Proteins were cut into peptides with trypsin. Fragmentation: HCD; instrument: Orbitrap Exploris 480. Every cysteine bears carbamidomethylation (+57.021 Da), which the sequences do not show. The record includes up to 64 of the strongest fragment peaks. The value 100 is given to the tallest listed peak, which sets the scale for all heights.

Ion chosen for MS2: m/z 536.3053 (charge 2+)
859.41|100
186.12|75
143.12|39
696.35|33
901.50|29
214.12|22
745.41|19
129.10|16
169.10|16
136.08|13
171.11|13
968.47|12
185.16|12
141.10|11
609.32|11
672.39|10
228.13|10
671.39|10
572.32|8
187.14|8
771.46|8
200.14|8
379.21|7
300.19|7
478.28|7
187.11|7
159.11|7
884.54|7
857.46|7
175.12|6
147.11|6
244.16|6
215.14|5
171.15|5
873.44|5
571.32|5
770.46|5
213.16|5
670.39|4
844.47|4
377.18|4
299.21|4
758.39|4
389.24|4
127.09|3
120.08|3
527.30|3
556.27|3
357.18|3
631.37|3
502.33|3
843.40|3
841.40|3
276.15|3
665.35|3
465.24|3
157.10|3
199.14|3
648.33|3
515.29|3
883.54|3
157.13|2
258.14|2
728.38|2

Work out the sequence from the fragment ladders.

The precursor is at m/z 536.3053, its charge is 2+, and its neutral mass is 1070.596 Da.

y ions read from the C-terminal end; the starting point is water plus a proton (19.018):
y1 147.11: +128.09 = K
y2 276.15: +129.04 = E
y3 389.24: +113.09 = L/I
y4 502.33: +113.09 = L/I
y5 631.37: +129.04 = E
y6 745.41: +114.04 = N
y7 844.47: +99.06 = V
y8 901.50: +57.03 = G
MH+ exceeds the last y ion by 170.10, corresponding to possibly A + V, or G + L/I

b ladder from the N-terminus, baseline proton = 1.007:
b2 171.11: +170.10 = possibly A + V, or G + L/I
b3 228.13: +57.02 = G

Combined: <gap 170.10>GVNELLEK. These steps give only the mass of each gap. Leu and Ile weigh the same, so both are written L.

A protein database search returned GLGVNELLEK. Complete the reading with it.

- GL: calculated 170.106, observed 170.10
Its calculated mass is 1070.597 Da, and the precursor gives 1070.596.

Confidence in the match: confident
Fragment assignments: 143.12 is a2 | 901.50 is y8 | 745.41 is y6 | 129.10 is y1-H2O | 171.11 is b2 | 228.13 is b3 | 200.14 is a3 | 147.11 is y1 | 844.47 is y7 | 389.24 is y3 | 527.30 is parent-H2O 2+ | 357.18 is NEL internal | 631.37 is y5 | 502.33 is y4 | 276.15 is y2 | 665.35 is b7-H2O | 258.14 is y2-H2O | 728.38 is y6-NH3
Another precursor seems to contribute: NVYSMVGFR/2 at m/z 536.76, with 175.12 is y1 | 214.12 is b2 | 377.18 is b3 | 379.21 is y3 | 478.28 is y4 | 609.32 is y5 | 696.35 is y6 | 859.41 is y7